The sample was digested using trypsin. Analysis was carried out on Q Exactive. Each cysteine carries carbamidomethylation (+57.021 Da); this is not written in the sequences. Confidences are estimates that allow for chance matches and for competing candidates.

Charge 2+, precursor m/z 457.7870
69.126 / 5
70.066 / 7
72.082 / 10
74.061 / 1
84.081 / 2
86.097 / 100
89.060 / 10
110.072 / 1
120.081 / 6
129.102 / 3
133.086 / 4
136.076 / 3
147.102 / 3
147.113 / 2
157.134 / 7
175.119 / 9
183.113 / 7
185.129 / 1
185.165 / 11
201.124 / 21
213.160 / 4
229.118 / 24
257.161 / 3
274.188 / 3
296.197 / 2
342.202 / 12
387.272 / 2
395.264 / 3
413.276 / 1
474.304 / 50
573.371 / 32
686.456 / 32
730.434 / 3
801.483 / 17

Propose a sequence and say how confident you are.
LDLVSLVR (0.99)

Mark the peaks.
86.097 = L/I immonium | 474.304 = y4 | 573.371 = y5 | 686.456 = y6 | 229.118 = b2 | 201.124 = a2 | 801.483 = y7 | 342.202 = b3 | 185.165 = internal LV-CO | 72.082 = V immonium | 175.119 = y1 | 213.160 = internal LV | 274.188 = y2 | 257.161 = y2-NH3 | 387.272 = y3 | 413.276 = internal LVSL

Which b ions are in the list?
b2 and b3.

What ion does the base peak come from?
You are looking at L/I immonium at m/z 86.097, which corresponds to the immonium ion of leucine or isoleucine.